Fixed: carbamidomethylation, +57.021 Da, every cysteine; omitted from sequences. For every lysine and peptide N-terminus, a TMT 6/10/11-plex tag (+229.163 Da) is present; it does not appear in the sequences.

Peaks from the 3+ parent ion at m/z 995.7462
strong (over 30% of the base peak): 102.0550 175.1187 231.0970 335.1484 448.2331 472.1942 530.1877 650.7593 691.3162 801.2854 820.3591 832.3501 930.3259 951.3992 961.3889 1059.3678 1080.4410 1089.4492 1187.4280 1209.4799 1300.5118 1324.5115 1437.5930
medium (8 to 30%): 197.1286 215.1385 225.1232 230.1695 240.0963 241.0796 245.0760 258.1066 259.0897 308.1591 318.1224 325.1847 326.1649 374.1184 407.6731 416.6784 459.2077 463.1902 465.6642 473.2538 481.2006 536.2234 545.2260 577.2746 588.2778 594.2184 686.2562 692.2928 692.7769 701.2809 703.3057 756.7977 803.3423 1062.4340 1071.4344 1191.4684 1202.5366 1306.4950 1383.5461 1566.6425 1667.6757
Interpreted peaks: y1 175.1187; y2 335.1484; y3 448.2331; y4 577.2746; y5 691.3162; y6 820.3591; b4 686.2562; b5 801.2854; b6 930.3259; b7 1059.3678; b8 1187.4280; b9 1300.5118; y2-NH3 318.1224; b3-H3PO4 473.2538; b4-H3PO4 588.2778; b5-H3PO4 703.3057; b6-H3PO4 832.3501; b7-H3PO4 961.3889; b8-H3PO4 1089.4492; b9-H3PO4 1202.5366; b10-H2O 1383.5461; int LT-H2O 197.1286; int LT 215.1385; int TE 231.0970; int EQ-H2O 240.0963; int EE-H2O 241.0796; int DE 245.0760; int EQ 258.1066; int EE 259.0897; int DEE 374.1184; int TELD 459.2077; immonium E 102.0550; cleaved tag 230.1695
First choice: SS[+79.9663]SDDEEQLTELDEEM[+15.9949]ENEICR as its M+2 isotope
Probability correct: 45%
Alternative assignments: S[+79.9663]SSDDEEQLTELDEEM[+15.9949]ENEICR as its M+2 isotope (30%); SSS[+79.9663]DDEEQLTELDEEM[+15.9949]ENEICR as its M+2 isotope (20%)
Too few site-determining ions to place the modification firmly.
Protein match: Protein SAAL1 (SAAL1, Q96ER3)
Observed mass: 2984.217 Da (M+2 peak)

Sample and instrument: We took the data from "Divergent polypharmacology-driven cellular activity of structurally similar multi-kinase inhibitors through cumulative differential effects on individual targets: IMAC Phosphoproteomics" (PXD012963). The sample was taken from Homo sapiens. The sample: strain: NCI-H1155; material: cells; health: lung cancer cell line; dose: 1 µM; time: 3 h; extract: IMAC phosphopeptide enrichment; tmt channels: DMSO vehicle, foretinib, cabozantinib (duplicates each). The enzyme used for digestion was trypsin. The instrument in this experiment was Q Exactive.